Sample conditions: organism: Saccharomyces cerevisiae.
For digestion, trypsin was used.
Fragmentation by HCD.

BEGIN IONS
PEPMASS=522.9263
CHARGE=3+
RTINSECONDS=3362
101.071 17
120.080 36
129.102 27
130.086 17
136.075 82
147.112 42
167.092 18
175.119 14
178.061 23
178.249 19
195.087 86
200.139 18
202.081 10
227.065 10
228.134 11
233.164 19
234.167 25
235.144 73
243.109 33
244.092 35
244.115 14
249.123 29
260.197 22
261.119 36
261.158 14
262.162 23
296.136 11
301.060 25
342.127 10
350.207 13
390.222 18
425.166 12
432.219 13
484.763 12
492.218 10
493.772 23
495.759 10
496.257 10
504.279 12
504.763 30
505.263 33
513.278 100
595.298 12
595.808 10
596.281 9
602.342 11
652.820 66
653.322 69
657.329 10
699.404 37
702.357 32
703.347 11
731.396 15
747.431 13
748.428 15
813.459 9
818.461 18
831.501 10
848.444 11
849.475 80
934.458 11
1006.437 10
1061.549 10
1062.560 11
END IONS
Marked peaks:
147.112 → y1 +K
260.197 → y2 +I
602.342 → y5 +VNE
731.396 → y6 +E
1061.549 → y9 +DSK
595.298 → y10^2 +Q
652.820 → y11^2 +D
702.357 → y12^2 +V
129.102 → y1-H2O
130.086 → y1-NH3
235.144 → a2
101.071 → immonium Q
136.075 → immonium Y
653.322 → y11^2 M+1
1062.560 → y9 M+1
Assignment: YVDQDSKEVNEIK, very high
Calculated monoisotopic mass: 1565.7573 Da; Share of listed intensity explained: 32%; Order taken from the database: D5-K7, V9-E11